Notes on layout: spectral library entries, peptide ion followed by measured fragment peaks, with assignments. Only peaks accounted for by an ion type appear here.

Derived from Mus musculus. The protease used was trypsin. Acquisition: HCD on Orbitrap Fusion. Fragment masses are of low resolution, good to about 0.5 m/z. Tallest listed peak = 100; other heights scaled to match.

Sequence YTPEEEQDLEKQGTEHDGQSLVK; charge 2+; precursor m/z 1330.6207
129.10 4 y1-H2O
246.26 3 y2
446.27 9 y4
614.31 4 y6-NH3
620.22 5 b5
631.42 35 y6
632.39 10 y6 isotope
731.44 4 b6-H2O
746.49 7 y7
749.24 6 b6
835.03 3 y15 2+
877.39 3 b7
883.58 14 y8
884.60 5 y8 isotope
892.50 3 y16 2+
956.62 5 y17 2+
992.58 6 b8
1021.22 12 y18 2+
1085.85 12 y19 2+
1198.90 100 y21 2+
1257.79 20 b22 2+
1321.99 56 p-H2O 2+
1426.71 6 y13
Probability correct: 99%

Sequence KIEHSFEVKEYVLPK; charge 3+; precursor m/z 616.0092
129.14 100 y1-H2O
136.09 16 imm(Y)
147.10 26 y1
226.15 26 y2-H2O
242.19 13 b2
244.19 85 y2
357.38 22 y3
371.38 12 b3
436.17 18 b7 2+
438.37 23 y4-H2O
456.24 20 y4
488.56 24 y8 2+
595.34 17 b5
605.41 23 b10-H2O 2+
610.32 35 p-H2O 3+
738.56 27 y12 2+
745.59 26 b12 2+
802.21 27 b13 2+
803.16 33 y13 2+
853.42 20 b7-H2O
859.69 28 y14 2+
871.50 18 b7
970.53 19 b8
971.55 10 b8 isotope
1098.60 5 b9
1104.67 4 y9
Probability correct: 99%

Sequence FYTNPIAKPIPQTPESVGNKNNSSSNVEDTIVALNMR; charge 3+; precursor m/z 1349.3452
175.12 24 y1
283.17 23 a2
311.16 17 b2
420.21 14 y3
508.25 16 b4-H2O
526.25 20 b4
533.29 21 y4
604.30 42 y5
606.18 11 b5-NH3
703.42 32 y6
719.35 15 b6-NH3
736.39 26 b6
789.34 16 b7-H2O
790.43 16 b7-NH3
807.42 34 b7
917.56 54 y8
918.55 32 y8 isotope
935.58 35 b8
996.72 25 y18 2+
999.74 100 y28-H2O 3+ or b28-H2O 3+
1032.57 23 y9 or b9
1082.18 37 y20 2+
1145.67 82 b10
1146.77 34 b10 isotope
1161.59 33 y10
1174.52 50 y33 3+
1175.15 80 y22 2+
1212.67 40 y34 3+
1240.82 29 b23-H2O 2+
1246.37 59 y35 3+
1288.42 54 y24 2+
1343.57 81 p-H2O 3+
1451.48 60 y27 2+
Probability correct: 99%

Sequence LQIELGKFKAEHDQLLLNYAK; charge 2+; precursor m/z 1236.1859
129.18 32 y1-H2O
242.11 44 b2
355.12 28 b3
381.15 21 y3
456.21 18 a4
484.26 39 b4
495.32 31 y4
580.22 21 b5-NH3
608.33 29 y5
654.25 19 b6
771.96 23 y13 2+
782.47 62 b7
783.56 25 b7 isotope
816.56 28 y7-H2O
929.64 32 b8
938.22 35 y16 2+
989.35 44 b17 2+
1046.27 71 b18 2+
1127.59 44 b19 2+
1163.37 100 b20 2+
1227.00 61 p-H2O 2+
1343.76 22 y11
1414.77 30 y12
Probability correct: 99%

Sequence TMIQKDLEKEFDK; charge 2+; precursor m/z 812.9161
129.13 53 y1-H2O
147.13 29 y1
205.15 68 a2
233.12 100 b2
262.15 33 y2
346.22 27 b3
409.29 36 y3
410.21 10 y3 isotope
474.25 15 b4
520.31 12 y4-H2O
538.33 28 y4
539.26 9 y4 isotope
576.47 15 y9 2+
640.60 30 y10 2+
666.42 28 y5
697.14 82 y11 2+
795.59 46 y6
804.21 82 p-H2O 2+
908.46 23 y7
959.46 16 b8
960.43 11 b8 isotope
1005.56 19 y8-H2O
1023.52 68 y8
1024.51 39 y8 isotope
1133.59 13 y9-H2O
1151.63 66 y9
1152.63 47 y9 isotope
1262.61 24 y10-NH3
1263.68 14 y10-NH3 isotope
1279.65 28 y10
1280.64 23 y10 isotope
1392.79 17 y11
1393.78 13 y11 isotope
Probability correct: 99%